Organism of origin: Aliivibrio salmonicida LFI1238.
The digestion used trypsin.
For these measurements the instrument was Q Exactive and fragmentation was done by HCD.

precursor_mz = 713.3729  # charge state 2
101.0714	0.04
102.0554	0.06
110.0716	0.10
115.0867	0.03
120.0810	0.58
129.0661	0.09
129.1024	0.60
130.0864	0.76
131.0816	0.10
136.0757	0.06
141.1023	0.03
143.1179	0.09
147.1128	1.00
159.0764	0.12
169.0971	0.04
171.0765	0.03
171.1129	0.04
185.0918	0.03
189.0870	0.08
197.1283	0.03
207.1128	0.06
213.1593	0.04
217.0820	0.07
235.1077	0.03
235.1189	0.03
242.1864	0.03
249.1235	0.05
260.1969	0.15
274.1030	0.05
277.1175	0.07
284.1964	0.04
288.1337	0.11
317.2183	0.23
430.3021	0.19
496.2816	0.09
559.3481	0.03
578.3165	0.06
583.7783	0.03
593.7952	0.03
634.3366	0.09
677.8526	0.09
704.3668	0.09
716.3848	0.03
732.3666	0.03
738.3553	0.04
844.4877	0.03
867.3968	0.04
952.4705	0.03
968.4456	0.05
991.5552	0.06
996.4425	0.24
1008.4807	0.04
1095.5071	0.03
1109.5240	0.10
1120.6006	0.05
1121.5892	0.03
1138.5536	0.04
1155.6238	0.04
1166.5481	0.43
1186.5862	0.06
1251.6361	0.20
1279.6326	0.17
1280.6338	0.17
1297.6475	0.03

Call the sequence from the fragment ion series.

With a charge of 2+, the precursor at m/z 713.3729 amounts to 1424.731 Da as a neutral molecule.

y ladder, read from the C-terminal end, beginning with water plus a proton (19.018):
y1 147.1128: +128.0950 = K
y2 260.1969: +113.0841 = L/I
y3 317.2183: +57.0214 = G
y4 430.3021: +113.0838 = L/I
y5 559.3481: +129.0460 = E
y7 844.4877: +285.1396 = a gap that fits E + R, or V + W (order open)
y8 991.5552: +147.0675 = F
y9 1120.6006: +129.0454 = E
Final y -> MH+: 305.14 = an unresolved gap

b series, N-terminal residue first, counted from a proton (1.007):
b2 159.0764: +158.0691 = a gap that fits A + S, or G + T (order open)
b(n) 738.3553: +579.2789 = an unresolved gap
b(n) 867.3968: +129.0415 = E
b(n) 996.4425: +129.0457 = E
b(n) 1109.5240: +113.0815 = L/I
b(n) 1166.5481: +57.0241 = G
b(n) 1279.6326: +113.0845 = L/I
End of the b ladder to MH+ - H2O: 128.10 = K

Between the cleavages of b 159.0764 and y 1120.6006, by the precursor mass: 147.07 = F
Between the cleavages of b 738.3553 and y 844.4877, by the precursor mass: 156.10 = R

These singly charged ions give only part of the sequence: [158.0691]FEFREELGLK. L is written for L/I.

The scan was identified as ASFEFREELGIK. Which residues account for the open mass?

The gap of 158.0691 is AS, calculated 158.069.
The peptide's calculated mass is 1424.730 Da.

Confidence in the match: 0.99
Peak identities:
mz,ion
102.0554,imm E
120.0810,imm F
129.1024,y1-18
130.0864,y1-17
131.0816,a2
143.1179,int LG-28
147.1128,y1
159.0764,b2
171.1129,int LG
207.1128,int SF-28
235.1077,int SF
242.1864,y2-18
249.1235,int FE-28
260.1969,y2
277.1175,int FE
284.1964,int LGI
288.1337,b3-18
317.2183,y3
430.3021,y4
496.2816,y8^2
559.3481,y5
583.7783,b10^2
634.3366,y10^2
677.8526,y11^2
704.3668,precursor-18^2
738.3553,b6
844.4877,y7
867.3968,b7
968.4456,a8
991.5552,y8
996.4425,b8
1109.5240,b9
1120.6006,y9
1138.5536,a10
1166.5481,b10
1251.6361,a11
1279.6326,b11
1280.6338,b11 isotope